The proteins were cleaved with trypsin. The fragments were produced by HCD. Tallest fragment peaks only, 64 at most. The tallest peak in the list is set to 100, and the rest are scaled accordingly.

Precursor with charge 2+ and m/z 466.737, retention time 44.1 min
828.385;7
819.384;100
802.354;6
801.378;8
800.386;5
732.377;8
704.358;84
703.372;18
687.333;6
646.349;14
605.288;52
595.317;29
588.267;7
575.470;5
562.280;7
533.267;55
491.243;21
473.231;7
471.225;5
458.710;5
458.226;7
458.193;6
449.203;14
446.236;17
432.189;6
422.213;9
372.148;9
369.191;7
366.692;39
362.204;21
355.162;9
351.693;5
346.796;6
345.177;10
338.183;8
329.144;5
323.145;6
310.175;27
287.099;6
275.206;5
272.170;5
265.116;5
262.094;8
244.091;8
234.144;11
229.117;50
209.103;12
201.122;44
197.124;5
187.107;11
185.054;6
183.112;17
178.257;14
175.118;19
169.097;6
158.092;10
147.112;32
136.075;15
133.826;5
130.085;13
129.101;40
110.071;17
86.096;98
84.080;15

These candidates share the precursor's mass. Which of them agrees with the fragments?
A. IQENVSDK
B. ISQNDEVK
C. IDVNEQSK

Option C. Looking at matched b and y ions, we get 3 for A, 3 for B and 8 for C.

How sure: 0.99
Identified fragments: 819.384 -> y7, 86.096 -> imm. L/I, 704.358 -> y6, 605.288 -> y5, 229.117 -> b2, 201.122 -> a2, 129.101 -> y1-H2O, 147.112 -> y1, 310.175 -> b3-H2O, 362.204 -> y3, 491.243 -> y4, 84.080 -> imm. K-NH3, 130.085 -> y1-NH3, 234.144 -> y2, 345.177 -> y3-NH3, 372.148 -> int NEQ, 244.091 -> int NE, 801.378 -> y7-H2O, 473.231 -> y4-H2O, 458.226 -> precursor-NH3^2+, 588.267 -> y5-NH3, 687.333 -> y6-NH3, 802.354 -> y7-NH3, 329.144 -> int DVN